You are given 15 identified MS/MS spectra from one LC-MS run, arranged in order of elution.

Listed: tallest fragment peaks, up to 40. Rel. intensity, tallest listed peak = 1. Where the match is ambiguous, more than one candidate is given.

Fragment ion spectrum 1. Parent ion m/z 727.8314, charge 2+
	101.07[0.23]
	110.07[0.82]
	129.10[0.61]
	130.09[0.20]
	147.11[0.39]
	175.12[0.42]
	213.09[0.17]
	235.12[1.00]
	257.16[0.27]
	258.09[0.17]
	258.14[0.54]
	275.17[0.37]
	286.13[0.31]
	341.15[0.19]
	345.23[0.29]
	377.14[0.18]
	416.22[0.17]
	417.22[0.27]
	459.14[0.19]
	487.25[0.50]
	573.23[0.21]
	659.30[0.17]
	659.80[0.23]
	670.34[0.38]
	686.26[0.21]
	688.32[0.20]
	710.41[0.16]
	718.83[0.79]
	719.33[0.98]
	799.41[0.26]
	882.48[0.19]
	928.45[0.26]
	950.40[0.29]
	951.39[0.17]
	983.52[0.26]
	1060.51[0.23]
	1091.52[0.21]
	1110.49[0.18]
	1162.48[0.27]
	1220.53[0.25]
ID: HPC[+57.0215]C[+57.0215]VLSNPDQK
Confidence in the match: confident, 99%
Protein match: Nuclear factor 1 B-type (NFIB, O00712) | Residues whose order the peaks leave open: C4-L6, S7-N8, P9-D10
Matched peaks: 235.12 (b2) | 719.33 (p-H2O++ iso1) | 110.07 (Imm-H) | 718.83 (p-H2O++) | 129.10 (y1-H2O) | 258.14 (y2-NH3) | 487.25 (y4) | 147.11 (y1) | 275.17 (y2) | 950.40 (b8-H2O) | 257.16 (y2-H2O) | 1162.48 (b10-H2O) | 1220.53 (y10) | 101.07 (Imm-Q) | 659.80 (y11++ iso1) | 1060.51 (y9) | 130.09 (y1-NH3) | 688.32 (y6) | 341.15 (int. PDQ) | 377.14 (b3-H2O) | 951.39 (b8-NH3) | 659.30 (y11++) | 258.09 (int. PC[+57.0215]) | 213.09 (int. PD)

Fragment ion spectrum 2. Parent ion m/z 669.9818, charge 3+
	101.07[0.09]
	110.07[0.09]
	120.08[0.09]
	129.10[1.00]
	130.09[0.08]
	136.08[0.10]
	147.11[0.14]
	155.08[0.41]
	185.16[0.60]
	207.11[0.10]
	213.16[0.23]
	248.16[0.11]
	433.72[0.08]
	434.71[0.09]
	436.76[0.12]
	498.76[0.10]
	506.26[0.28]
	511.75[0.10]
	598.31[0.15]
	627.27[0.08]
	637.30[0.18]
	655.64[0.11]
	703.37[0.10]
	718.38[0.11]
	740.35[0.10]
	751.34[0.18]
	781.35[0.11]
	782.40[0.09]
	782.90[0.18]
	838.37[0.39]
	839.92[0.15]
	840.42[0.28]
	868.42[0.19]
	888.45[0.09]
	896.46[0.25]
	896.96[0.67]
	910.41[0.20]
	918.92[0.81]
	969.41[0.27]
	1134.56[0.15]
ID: [+43.0058]-KPDREEIQMSNMGSNTK
Confidence in the match: confident, 99%
Protein match: Catenin delta-1 (CTNND1, O60716) | Residues whose order the peaks leave open: P2-Q8, G13-N15
Matched peaks: 129.10 (y1-H2O) | 918.92 (y16++) | 838.37 (y8) | 506.26 (y5) | 969.41 (y9) | 910.41 (y16-NH3++) | 751.34 (y7) | 637.30 (y6) | 147.11 (y1) | 248.16 (y2) | 781.35 (b6-NH3) | 511.75 (b8-NH3++) | 740.35 (int. PDREEI) | 101.07 (Imm-Q) | 130.09 (y1-NH3) | 627.27 (int. PDREE)

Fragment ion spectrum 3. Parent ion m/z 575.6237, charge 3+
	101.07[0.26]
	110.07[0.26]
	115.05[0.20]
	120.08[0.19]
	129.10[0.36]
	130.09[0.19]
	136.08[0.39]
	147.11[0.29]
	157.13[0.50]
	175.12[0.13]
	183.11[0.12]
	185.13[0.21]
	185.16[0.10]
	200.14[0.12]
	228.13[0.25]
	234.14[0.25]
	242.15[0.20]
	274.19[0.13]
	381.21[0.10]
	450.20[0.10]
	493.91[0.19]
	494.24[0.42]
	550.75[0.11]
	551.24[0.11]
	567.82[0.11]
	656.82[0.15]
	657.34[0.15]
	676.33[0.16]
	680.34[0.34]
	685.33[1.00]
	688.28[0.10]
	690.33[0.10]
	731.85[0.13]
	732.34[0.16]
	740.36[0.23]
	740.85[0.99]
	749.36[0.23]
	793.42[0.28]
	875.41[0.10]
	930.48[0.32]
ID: [+43.0058]-AIQGGTSHHLGQNFSK
Confidence in the match: confident, 99%
Protein match: Bifunctional glutamate/proline--tRNA ligase (EPRS1, P07814) | Residues whose order the peaks leave open: G5-H8, G11-N13
Matched peaks: 685.33 (y13++) | 740.85 (y14-NH3++) | 129.10 (y1-H2O) | 680.34 (y6) | 930.48 (y8) | 147.11 (y1) | 793.42 (y7) | 101.07 (Imm-Q) | 110.07 (Imm-H) | 228.13 (b2) | 234.14 (y2) | 740.36 (y14-H2O++) | 749.36 (y14++) | 115.05 (b1) | 242.15 (int. IQ) | 120.08 (Imm-F) | 130.09 (y1-NH3) | 676.33 (y13-H2O++) | 656.82 (y12++) | 200.14 (a2) | 381.21 (y3)

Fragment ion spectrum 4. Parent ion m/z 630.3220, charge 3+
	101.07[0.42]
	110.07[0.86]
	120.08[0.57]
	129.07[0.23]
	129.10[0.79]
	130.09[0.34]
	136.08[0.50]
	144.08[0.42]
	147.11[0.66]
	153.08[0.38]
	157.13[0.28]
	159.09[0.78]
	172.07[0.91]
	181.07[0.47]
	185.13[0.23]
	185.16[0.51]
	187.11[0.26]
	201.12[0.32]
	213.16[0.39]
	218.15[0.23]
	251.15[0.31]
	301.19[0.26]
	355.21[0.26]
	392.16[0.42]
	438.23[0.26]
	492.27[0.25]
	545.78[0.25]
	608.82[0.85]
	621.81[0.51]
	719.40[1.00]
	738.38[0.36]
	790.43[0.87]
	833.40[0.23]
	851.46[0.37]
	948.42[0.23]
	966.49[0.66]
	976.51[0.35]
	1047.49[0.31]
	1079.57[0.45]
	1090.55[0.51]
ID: [+43.0058]-QQTDIAVNWAGGLHHAK
Confidence in the match: confident, 99%
Protein match: Histone deacetylase 1 (HDAC1, Q13547) | Residues whose order the peaks leave open: Q2-V7, G11-L13
Matched peaks: 719.40 (y7) | 172.07 (b1) | 790.43 (y8) | 110.07 (Imm-H) | 129.10 (y1-H2O) | 159.09 (Imm-W) | 147.11 (y1) | 1090.55 (y10) | 101.07 (Imm-Q) | 144.08 (a1) | 976.51 (y9) | 130.09 (y1-NH3) | 201.12 (y2-NH3) | 251.15 (int. LH) | 157.13 (int. IA-CO) | 355.21 (y3) | 492.27 (y4) | 545.78 (y10++) | 218.15 (y2) | 185.13 (int. IA) | 129.07 (int. AG)

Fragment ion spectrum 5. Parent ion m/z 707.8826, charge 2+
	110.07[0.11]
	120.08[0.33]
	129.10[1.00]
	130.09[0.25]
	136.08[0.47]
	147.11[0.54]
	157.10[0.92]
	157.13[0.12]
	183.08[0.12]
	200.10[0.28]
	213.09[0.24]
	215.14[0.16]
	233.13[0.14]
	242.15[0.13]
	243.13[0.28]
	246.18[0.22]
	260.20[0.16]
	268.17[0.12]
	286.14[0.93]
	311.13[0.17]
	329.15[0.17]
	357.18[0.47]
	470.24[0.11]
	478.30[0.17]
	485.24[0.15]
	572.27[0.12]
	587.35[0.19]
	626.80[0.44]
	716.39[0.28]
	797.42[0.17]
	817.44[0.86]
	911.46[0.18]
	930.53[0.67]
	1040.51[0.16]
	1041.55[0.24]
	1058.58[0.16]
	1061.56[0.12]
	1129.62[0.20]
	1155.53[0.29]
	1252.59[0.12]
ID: [+43.0058]-LEAQLTENNIVK
Confidence in the match: confident, 99%
Protein match: Prefoldin subunit 6 (PFDN6, O15212) | Residues whose order the peaks leave open: N8-I10
Matched peaks: 129.10 (a1) | 286.14 (b2) | 157.10 (b1) | 817.44 (y7) | 930.53 (y8) | 147.11 (y1) | 357.18 (b3) | 716.39 (y6) | 200.10 (int. AQ) | 130.09 (y1-NH3) | 1041.55 (y9-NH3) | 246.18 (y2) | 1129.62 (y10) | 587.35 (y5) | 311.13 (int. EAQ-H2O) | 329.15 (int. EAQ) | 1058.58 (y9) | 215.14 (int. LT) | 485.24 (b4) | 242.15 (int. QL)

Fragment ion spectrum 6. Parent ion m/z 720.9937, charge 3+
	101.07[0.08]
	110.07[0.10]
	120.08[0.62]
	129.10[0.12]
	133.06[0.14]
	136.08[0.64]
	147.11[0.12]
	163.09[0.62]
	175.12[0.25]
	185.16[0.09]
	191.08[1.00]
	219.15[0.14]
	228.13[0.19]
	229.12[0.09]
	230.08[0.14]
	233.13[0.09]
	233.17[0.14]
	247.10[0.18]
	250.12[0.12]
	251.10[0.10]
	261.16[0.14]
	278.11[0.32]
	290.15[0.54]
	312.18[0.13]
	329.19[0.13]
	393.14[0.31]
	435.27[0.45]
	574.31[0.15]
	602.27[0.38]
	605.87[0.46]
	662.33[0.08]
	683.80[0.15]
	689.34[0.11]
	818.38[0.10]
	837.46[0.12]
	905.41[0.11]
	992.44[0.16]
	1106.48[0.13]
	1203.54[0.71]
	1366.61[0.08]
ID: [+43.0058]-FVINYDYPNSSEDYVHR
Confidence in the match: confident, 99%
Protein match: Probable ATP-dependent RNA helicase DDX17 (DDX17, Q92841) | Residues whose order the peaks leave open: I3-D6, Y14-V15
Matched peaks: 191.08 (b1) | 1203.54 (y10) | 136.08 (Imm-Y) | 163.09 (a1) | 120.08 (Imm-F) | 290.15 (b2) | 602.27 (y10++) | 278.11 (int. NY) | 393.14 (int. NYD) | 175.12 (y1) | 228.13 (int. IN) | 992.44 (y8) | 574.31 (y4) | 683.80 (y11++) | 1106.48 (y9) | 312.18 (y2) | 250.12 (int. NY-CO) | 689.34 (y5) | 905.41 (y7) | 818.38 (y6) | 110.07 (Imm-H) | 1366.61 (y11) | 662.33 (b5-H2O)

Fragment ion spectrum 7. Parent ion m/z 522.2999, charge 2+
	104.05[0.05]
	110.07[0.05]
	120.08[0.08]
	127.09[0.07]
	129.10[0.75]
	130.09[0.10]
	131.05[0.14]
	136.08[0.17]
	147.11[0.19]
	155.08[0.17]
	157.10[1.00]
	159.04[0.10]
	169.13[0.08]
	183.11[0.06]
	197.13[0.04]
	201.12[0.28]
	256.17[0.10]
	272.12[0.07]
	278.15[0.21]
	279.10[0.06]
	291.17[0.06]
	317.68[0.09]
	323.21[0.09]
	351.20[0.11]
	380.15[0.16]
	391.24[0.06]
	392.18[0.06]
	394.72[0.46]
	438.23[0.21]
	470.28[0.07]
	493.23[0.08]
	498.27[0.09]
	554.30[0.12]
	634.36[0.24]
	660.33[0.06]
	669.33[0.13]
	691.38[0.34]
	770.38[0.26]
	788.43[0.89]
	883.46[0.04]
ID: [+43.0058]-LVPGPVFGSK
Confidence in the match: confident, 99%
Protein match: Vesicular integral-membrane protein VIP36 (LMAN2, Q12907) | Residues whose order the peaks leave open: P5-V6, G8-S9
Matched peaks: 157.10 (b1) | 788.43 (y8) | 129.10 (a1) | 394.72 (y8++) | 691.38 (y7) | 634.36 (y6) | 438.23 (y4) | 147.11 (y1) | 155.08 (int. PG) | 351.20 (int. VPGP) | 130.09 (y1-NH3) | 256.17 (b2) | 317.68 (y6++) | 498.27 (int. PGPVF) | 120.08 (Imm-F) | 169.13 (int. VP-CO) | 127.09 (int. PG-CO) | 291.17 (y3) | 197.13 (int. VP)

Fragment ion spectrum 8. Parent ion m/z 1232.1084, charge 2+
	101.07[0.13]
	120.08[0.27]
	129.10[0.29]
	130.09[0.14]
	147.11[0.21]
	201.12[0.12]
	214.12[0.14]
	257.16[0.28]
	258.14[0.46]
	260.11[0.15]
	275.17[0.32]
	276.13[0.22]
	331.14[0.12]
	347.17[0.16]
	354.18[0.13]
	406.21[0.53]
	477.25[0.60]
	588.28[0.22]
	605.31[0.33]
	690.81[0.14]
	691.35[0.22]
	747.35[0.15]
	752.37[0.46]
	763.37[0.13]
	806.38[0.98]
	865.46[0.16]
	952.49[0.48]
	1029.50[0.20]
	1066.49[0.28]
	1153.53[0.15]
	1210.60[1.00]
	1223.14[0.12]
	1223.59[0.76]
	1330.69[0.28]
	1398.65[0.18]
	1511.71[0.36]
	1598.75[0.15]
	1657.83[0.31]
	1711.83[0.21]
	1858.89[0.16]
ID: [+43.0058]-AVTGYRDPYSGSTISLFQAMQK
Confidence in the match: confident, 99%
Protein match: Plectin (PLEC, Q15149) | Residues whose order the peaks leave open: A1-V2, T3-R6, P8-Y9, G11-I14
Matched peaks: 806.38 (b7) | 1223.59 (p-NH3++) | 477.25 (y4) | 406.21 (y3) | 952.49 (y8) | 752.37 (y6) | 258.14 (y2-NH3) | 1511.71 (b14) | 605.31 (y5) | 275.17 (y2) | 1657.83 (y15) | 129.10 (y1-H2O) | 1066.49 (b9) | 257.16 (y2-H2O) | 120.08 (Imm-F) | 588.28 (y5-NH3) | 691.35 (b6) | 276.13 (int. FQ) | 1711.83 (b16) | 147.11 (y1) | 1029.50 (b19++) | 1858.89 (b17) | 865.46 (y7) | 347.17 (int. FQA) | 260.11 (int. MQ) | 1153.53 (b10) | 1598.75 (b15) | 747.35 (b14-H2O++) | 214.12 (b2) | 130.09 (y1-NH3) | 690.81 (b13-H2O++) | 101.07 (Imm-Q) | 354.18 (b4-H2O) | 201.12 (int. VT) | 331.14 (int. QAM)

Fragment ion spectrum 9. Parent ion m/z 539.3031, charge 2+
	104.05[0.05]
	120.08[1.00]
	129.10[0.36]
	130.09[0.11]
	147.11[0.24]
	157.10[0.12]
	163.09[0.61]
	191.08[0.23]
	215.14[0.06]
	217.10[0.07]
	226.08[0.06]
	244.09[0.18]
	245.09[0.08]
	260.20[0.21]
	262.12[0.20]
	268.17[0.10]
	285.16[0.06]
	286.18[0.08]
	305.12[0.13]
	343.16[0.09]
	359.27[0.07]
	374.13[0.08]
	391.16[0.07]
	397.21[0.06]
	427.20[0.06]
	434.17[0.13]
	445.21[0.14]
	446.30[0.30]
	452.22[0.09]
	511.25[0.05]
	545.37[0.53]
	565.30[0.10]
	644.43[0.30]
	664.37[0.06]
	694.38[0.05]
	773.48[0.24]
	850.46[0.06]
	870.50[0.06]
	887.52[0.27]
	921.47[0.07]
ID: [+43.0058]-FNEVVSVLK
Confidence in the match: confident, 99%
Protein match: Unconventional myosin-VI (MYO6, Q9UM54) | Residues whose order the peaks leave open: none
Matched peaks: 120.08 (Imm-F) | 163.09 (a1) | 545.37 (y5) | 129.10 (y1-H2O) | 446.30 (y4) | 644.43 (y6) | 887.52 (y8) | 147.11 (y1) | 773.48 (y7) | 191.08 (b1) | 260.20 (y2) | 244.09 (int. NE) | 434.17 (b3) | 305.12 (b2) | 130.09 (y1-NH3) | 268.17 (int. VVS-H2O) | 343.16 (int. NEV) | 286.18 (int. VVS) | 359.27 (y3) | 215.14 (y4-NH3++) | 226.08 (int. NE-H2O) | 870.50 (y8-NH3)

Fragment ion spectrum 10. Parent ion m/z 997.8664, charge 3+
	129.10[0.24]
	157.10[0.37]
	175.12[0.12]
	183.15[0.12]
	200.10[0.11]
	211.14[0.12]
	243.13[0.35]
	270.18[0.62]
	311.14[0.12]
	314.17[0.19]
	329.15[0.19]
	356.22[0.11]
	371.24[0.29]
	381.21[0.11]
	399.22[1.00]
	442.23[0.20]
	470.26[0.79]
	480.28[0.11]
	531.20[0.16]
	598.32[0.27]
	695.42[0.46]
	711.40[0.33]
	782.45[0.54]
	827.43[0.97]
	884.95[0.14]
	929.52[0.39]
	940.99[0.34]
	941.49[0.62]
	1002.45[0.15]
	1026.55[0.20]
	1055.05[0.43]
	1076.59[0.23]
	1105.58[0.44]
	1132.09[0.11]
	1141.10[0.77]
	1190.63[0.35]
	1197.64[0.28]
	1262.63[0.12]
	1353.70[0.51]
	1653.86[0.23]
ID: [+43.0058]-LLEAQIATGGIIDPEESHRLPVEVAYK
Confidence in the match: confident, 99%
Protein match: Plectin (PLEC, Q15149) | Residues whose order the peaks leave open: G10-I11, P14-E23, A25-K27
Matched peaks: 399.22 (b3) | 827.43 (y14++) | 470.26 (b4) | 1141.10 (y21++) | 941.49 (y16++) | 270.18 (b2) | 1105.58 (y20++) | 1055.05 (y19++) | 157.10 (b1) | 243.13 (int. LE) | 711.40 (b6) | 1197.64 (y22++) | 598.32 (b5) | 129.10 (a1) | 1653.86 (y14) | 1026.55 (y18++) | 442.23 (int. LEAQ) | 329.15 (int. EAQ) | 314.17 (int. LEA) | 884.95 (y15++) | 183.15 (int. LP-CO) | 311.14 (int. EAQ-H2O) | 211.14 (int. LP) | 200.10 (int. AQ) | 480.28 (y4) | 381.21 (y3) | 1132.09 (y21-H2O++)

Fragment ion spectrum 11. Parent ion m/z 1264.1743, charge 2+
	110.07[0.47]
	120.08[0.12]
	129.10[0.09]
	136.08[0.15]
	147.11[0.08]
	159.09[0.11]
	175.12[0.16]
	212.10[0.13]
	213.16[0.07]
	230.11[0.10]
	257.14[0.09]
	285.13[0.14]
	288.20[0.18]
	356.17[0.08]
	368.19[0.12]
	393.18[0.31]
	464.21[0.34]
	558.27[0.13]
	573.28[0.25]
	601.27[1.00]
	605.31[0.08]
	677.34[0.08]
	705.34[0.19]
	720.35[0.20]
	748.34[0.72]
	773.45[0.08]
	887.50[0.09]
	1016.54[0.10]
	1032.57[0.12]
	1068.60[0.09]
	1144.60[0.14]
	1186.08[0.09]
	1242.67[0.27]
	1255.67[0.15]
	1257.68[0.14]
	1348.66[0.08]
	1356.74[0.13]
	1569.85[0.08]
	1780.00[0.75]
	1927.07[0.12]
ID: [+43.0058]-SVYAHFPINVVIQENGSLVEIR
Confidence in the match: confident, 99%
Protein match: Large ribosomal subunit protein uL6 (RPL9, P32969) | Residues whose order the peaks leave open: S1-V2, P7-I8, N9-V10, G16-E20
Matched peaks: 601.27 (b5) | 1780.00 (y16) | 748.34 (b6) | 110.07 (Imm-H) | 464.21 (b4) | 393.18 (b3) | 573.28 (a5) | 720.35 (a6) | 288.20 (y2) | 175.12 (y1) | 1255.67 (p-NH3++) | 136.08 (Imm-Y) | 285.13 (int. HF) | 1257.68 (y11) | 1144.60 (y10) | 212.10 (b2-H2O) | 1356.74 (y12) | 120.08 (Imm-F) | 1032.57 (y18++) | 1927.07 (y17) | 230.11 (b2) | 1016.54 (y9) | 887.50 (y8) | 257.14 (int. HF-CO) | 773.45 (y7) | 356.17 (int. AHF) | 1569.85 (y14) | 213.16 (int. VI)

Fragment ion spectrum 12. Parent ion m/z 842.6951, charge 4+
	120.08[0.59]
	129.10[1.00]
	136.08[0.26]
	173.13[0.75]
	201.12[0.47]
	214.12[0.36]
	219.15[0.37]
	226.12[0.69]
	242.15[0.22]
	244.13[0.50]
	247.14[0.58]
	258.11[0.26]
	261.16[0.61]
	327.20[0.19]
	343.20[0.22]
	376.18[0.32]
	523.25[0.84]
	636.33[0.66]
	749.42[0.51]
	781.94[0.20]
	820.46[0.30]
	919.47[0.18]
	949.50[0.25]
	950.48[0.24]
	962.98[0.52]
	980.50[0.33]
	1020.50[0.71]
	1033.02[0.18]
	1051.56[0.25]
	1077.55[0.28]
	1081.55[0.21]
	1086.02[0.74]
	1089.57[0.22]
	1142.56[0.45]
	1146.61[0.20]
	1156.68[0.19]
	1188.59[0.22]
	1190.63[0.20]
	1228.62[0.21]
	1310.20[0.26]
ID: [+43.0058]-SIVDYKPNLDLLEQQHQLIQEALIFDNK
Confidence in the match: confident, 99%
Protein match: Alpha-actinin-4 (ACTN4, O43707) | Residues whose order the peaks leave open: S1-I2, D4-K6, P7-D10, L11-Q17, N27-K28
Matched peaks: 129.10 (y1-H2O) | 523.25 (y4) | 226.12 (b2-H2O) | 636.33 (y5) | 261.16 (y2) | 120.08 (Imm-F) | 749.42 (y6) | 244.13 (b2) | 376.18 (y3) | 820.46 (y7) | 1077.55 (y9) | 136.08 (Imm-Y) | 258.11 (int. EQ) | 1310.20 (y22++) | 949.50 (y8) | 242.15 (int. QL) | 343.20 (b3) | 1089.57 (b18++) | 1188.59 (b10) | 1190.63 (y10) | 1033.02 (b17++)

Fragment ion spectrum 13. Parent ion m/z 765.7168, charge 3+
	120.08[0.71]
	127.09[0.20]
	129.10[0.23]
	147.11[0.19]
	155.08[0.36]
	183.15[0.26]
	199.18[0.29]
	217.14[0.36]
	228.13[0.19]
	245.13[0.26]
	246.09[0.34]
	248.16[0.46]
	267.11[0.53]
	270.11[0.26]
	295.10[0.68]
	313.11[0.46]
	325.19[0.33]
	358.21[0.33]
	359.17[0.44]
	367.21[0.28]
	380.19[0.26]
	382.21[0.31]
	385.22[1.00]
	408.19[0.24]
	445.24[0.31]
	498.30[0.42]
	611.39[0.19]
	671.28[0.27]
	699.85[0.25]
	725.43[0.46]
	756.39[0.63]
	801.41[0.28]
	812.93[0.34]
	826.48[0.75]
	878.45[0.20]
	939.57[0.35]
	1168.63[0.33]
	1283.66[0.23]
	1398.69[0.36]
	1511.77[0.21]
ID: [+43.0058]-DGPLNMILDDGGDLTNLIHTK
Confidence in the match: confident, 99%
Protein match: Adenosylhomocysteinase (AHCY, P23526) | Residues whose order the peaks leave open: D1-P3, L4-N5, G11-D13
Matched peaks: 385.22 (y3) | 826.48 (y7) | 295.10 (b3-H2O) | 756.39 (y14++) | 248.16 (y2) | 313.11 (b3) | 725.43 (y6) | 359.17 (int. LNM) | 498.30 (y4) | 217.14 (int. MI-CO) | 1398.69 (y13) | 155.08 (int. GP) | 939.57 (y8) | 246.09 (int. NM) | 812.93 (y15++) | 325.19 (int. PLN) | 1168.63 (y11) | 382.21 (int. GPLN) | 367.21 (y3-H2O) | 671.28 (b6) | 245.13 (int. MI) | 699.85 (y13++) | 408.19 (b4-H2O) | 129.10 (y1-H2O) | 1283.66 (y12) | 1511.77 (y14) | 878.45 (y16++) | 127.09 (int. GP-CO) | 611.39 (y5) | 228.13 (int. LN) | 147.11 (y1)

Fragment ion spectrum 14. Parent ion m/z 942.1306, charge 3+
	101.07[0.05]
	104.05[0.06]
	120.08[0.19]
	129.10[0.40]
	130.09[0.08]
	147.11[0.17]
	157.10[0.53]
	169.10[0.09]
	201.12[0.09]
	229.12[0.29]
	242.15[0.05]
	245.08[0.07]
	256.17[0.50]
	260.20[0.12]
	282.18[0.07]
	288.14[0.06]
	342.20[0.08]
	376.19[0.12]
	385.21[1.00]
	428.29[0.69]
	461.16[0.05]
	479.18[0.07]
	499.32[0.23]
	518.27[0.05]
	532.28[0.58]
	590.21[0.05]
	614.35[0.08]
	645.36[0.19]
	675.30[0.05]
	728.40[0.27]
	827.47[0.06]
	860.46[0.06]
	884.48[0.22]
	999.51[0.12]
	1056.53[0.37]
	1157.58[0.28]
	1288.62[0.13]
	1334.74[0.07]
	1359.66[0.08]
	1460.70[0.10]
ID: [+43.0058]-IVEFLQSFDEITAMTGDGVNDAPALK
Confidence in the match: confident, 99%
Protein match: Sarcoplasmic/endoplasmic reticulum calcium ATPase 2 (ATP2A2, P16615) | Residues whose order the peaks leave open: Q6-S7, F8-I11, P23-A24
Matched peaks: 385.21 (b3) | 428.29 (y4) | 532.28 (b4) | 157.10 (b1) | 256.17 (b2) | 129.10 (a1) | 1056.53 (y11) | 229.12 (int. VE) | 1157.58 (y12) | 728.40 (y7) | 499.32 (y5) | 884.48 (y9) | 645.36 (b5) | 120.08 (Imm-F) | 147.11 (y1) | 1288.62 (y13) | 999.51 (y10) | 376.19 (int. VEF) | 260.20 (y2) | 1460.70 (y15) | 169.10 (int. AP) | 201.12 (int. VE-CO) | 614.35 (y6) | 130.09 (y1-NH3) | 1359.66 (y14) | 245.08 (int. DE) | 282.18 (int. PAL) | 479.18 (int. SFDE) | 860.46 (b7) | 104.05 (Imm-M) | 827.47 (y8) | 242.15 (int. LQ) | 101.07 (Imm-Q)

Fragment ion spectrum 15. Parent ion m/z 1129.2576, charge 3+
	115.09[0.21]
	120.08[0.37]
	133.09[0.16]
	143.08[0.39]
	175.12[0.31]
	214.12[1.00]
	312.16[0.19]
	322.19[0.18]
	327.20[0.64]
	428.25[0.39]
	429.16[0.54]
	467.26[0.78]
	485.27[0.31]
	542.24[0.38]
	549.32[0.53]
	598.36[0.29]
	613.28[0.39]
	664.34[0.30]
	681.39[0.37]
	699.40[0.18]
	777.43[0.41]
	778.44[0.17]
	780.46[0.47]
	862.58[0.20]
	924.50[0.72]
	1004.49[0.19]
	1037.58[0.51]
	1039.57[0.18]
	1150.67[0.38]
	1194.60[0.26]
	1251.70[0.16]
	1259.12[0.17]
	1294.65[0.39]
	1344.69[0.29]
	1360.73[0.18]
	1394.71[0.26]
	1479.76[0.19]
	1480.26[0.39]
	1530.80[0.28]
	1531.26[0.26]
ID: [+43.0058]-VALTGLTVAEYFRDQEGQDVLLFIDNIFR
Confidence in the match: confident, 99%
Protein match: ATP synthase F(1) complex subunit beta, mitochondrial (ATP5F1B, P06576) | Residues whose order the peaks leave open: Y11-V20, N26-I27
Matched peaks: 214.12 (b2) | 467.26 (b5-H2O) | 924.50 (y7) | 327.20 (b3) | 549.32 (y4) | 1037.58 (y8) | 780.46 (b8-H2O) | 777.43 (y6) | 1480.26 (y25++ iso1) | 1294.65 (y21++) | 428.25 (b4) | 143.08 (b1) | 1150.67 (y9) | 681.39 (b7-H2O) | 120.08 (Imm-F) | 175.12 (y1) | 485.27 (b5) | 664.34 (y5) | 598.36 (b6) | 1194.60 (y19++) | 1394.71 (y23++) | 115.09 (a1) | 1479.76 (y25++) | 699.40 (b7) | 322.19 (y2) | 1259.12 (y20++)

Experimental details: Taxon: Homo sapiens. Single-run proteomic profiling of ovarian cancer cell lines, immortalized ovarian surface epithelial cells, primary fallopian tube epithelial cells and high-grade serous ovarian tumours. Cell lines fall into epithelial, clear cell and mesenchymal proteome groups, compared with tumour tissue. The sample: material: cell line; strain: SNU119. Peptides were produced with trypsin as the protease. Fragmentation method: HCD.